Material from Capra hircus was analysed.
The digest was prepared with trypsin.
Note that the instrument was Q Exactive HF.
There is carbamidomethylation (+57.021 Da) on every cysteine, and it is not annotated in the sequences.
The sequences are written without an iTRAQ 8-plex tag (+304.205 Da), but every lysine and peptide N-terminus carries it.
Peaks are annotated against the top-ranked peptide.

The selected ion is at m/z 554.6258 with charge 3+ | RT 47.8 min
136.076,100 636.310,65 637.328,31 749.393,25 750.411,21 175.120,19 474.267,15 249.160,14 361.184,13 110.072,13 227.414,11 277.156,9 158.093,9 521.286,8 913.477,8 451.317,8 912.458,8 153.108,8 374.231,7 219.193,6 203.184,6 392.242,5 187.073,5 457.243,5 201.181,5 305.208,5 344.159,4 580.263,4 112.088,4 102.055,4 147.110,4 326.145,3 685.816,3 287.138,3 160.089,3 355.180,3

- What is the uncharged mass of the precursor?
  The m/z less the proton mass (1.00728), all multiplied by 3, is 1660.856 Da.

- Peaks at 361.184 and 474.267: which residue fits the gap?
  Spacing 113.083 -> leucine or isoleucine (L/I), residue mass 113.084.

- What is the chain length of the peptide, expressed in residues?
  Residue count: 11.

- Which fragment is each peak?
  y1 +R (175.120); y3 +GE (361.184); y4 +L (474.267); y5 +Y (637.328); y6 +L (750.411); y7 +Y (913.477); y7^2 (457.243); b1 +S (392.242); b2 +E (521.286); b3 +D (636.310); b4 +L (749.393); b5 +Y (912.458); y1-NH3 (158.093); y2-NH3 (287.138); y3-NH3 (344.159); int(GE) (187.073); int(LY-CO) (249.160); int(LY) (277.156); imm E (102.055); imm R-NH3 (112.088); imm Y (136.076)

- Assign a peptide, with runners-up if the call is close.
  SEDLYLYLGER
Reliability: near certain, 99%

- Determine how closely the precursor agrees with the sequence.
  The error is -3.6 ppm relative to the theoretical m/z of 554.6278.

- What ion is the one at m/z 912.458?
  The peak at m/z 912.458 is b5: the first 5 residues (SEDLY), charge 1+.

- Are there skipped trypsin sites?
  Zero missed sites.

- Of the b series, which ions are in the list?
  b1, b2, b3, b4 and b5.